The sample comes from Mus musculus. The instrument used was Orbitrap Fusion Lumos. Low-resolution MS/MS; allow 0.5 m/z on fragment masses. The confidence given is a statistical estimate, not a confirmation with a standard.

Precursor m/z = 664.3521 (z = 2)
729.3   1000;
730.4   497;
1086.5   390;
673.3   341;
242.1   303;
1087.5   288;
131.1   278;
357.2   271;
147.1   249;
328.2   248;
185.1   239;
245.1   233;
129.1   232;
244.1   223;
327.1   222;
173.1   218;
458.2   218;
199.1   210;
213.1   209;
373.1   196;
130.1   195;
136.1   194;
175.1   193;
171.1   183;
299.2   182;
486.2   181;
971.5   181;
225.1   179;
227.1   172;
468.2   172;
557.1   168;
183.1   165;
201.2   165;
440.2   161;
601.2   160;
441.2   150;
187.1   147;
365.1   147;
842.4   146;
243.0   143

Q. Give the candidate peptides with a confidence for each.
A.
  FIPKY[Phospho]LEPIK (95%)

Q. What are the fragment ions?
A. 129.1 y1-18, 147.1 y1, 242.1 y2-18, 357.2 y3, 458.2 a4, 468.2 b4-18 or y4-18, 486.2 y4 or b4, 729.3 b5, 730.4 b5 iso1, 842.4 y6 or b6, 971.5 b7